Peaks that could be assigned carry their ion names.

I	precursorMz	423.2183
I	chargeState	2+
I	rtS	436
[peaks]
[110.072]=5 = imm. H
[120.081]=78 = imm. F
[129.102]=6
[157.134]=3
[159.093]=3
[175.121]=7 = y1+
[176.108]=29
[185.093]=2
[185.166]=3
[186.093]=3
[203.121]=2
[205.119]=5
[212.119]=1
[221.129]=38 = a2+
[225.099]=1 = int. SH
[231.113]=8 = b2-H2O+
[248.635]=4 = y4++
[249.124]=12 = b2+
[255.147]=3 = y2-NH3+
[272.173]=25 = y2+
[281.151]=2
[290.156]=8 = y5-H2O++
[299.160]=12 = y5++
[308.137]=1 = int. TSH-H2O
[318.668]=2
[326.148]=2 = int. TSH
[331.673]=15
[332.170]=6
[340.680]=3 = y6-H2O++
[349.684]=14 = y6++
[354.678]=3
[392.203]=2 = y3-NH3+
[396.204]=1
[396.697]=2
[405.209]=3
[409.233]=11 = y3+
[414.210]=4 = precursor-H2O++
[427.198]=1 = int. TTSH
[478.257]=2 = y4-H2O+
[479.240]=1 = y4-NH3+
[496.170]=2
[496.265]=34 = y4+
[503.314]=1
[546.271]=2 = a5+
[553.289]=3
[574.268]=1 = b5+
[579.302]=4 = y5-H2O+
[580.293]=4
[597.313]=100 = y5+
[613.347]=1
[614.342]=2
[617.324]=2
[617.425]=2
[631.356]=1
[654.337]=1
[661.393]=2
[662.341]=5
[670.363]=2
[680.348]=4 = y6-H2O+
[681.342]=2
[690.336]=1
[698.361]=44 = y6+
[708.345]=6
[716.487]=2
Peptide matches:
* FTTSHPR (secure)
Mods: none | Calculated monoisotopic mass: 844.4192 Da | Bonds covered: 6 of 6 | Order taken from the database: none

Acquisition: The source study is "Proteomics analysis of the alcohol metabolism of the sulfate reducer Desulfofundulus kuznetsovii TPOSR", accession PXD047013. Organism of origin: Desulfofundulus sp. TPOSR. Sample conditions: strain: TPOSR (DSM 110707); genome: GCF_011393055.1; material: cells; treatment: lactate (20 mM) as electron donor; time: mid-exponential phase. The protease here was trypsin. Recorded with HCD fragmentation (instrument: Orbitrap Exploris 480).